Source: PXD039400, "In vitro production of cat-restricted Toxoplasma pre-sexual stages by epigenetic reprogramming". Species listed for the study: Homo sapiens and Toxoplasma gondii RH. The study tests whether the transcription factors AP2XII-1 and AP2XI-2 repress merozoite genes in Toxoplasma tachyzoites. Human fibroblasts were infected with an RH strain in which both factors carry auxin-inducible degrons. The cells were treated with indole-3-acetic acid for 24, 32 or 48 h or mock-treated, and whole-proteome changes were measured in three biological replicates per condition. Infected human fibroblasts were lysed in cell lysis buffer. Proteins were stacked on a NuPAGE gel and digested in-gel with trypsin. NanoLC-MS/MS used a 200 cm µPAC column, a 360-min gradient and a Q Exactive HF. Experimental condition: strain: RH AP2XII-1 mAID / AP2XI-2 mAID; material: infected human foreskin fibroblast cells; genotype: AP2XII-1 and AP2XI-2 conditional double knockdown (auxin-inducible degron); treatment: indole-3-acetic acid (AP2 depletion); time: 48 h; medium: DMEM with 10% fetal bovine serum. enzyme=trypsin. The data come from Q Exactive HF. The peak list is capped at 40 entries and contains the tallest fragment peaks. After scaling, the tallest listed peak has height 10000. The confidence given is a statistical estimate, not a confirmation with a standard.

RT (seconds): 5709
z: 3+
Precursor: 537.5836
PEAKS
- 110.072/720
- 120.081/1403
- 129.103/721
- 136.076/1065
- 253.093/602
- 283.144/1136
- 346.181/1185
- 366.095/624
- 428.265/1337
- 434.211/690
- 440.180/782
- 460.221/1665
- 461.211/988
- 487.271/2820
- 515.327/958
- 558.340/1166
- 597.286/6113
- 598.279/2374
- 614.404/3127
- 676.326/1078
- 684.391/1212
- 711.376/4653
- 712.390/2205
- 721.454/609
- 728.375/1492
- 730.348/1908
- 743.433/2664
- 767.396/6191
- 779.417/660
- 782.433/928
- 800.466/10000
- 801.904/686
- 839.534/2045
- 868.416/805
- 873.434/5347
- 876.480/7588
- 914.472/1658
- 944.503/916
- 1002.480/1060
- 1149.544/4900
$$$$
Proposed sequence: TM[Oxidation]NVFEYIHNGGGR, 0.90
Modifications: oxidation on M2 | Theoretical neutral mass: 1609.7307 Da | Precursor error: -1.1 ppm | Bond coverage: 6 of 13 | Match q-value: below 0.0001 | Source protein: Hyaluronan/mRNA-binding family protein (BN1205_058780, A0A0F7UUM4) | Location: 304-317 | Organism: Toxoplasma gondii | Neutral mass: 1609.729 Da | Order not fixed by the main ion series: T1-V4, Y7-I8, G11-R14
Fragment assignments: 110.07 [immonium H], 120.08 [immonium F], 136.08 [immonium Y], 346.18 [y4], 440.18 [int(FEY)], 460.22 [y5], 597.29 [y6], 873.43 [y8], 1002.48 [y9], 1149.54 [y10]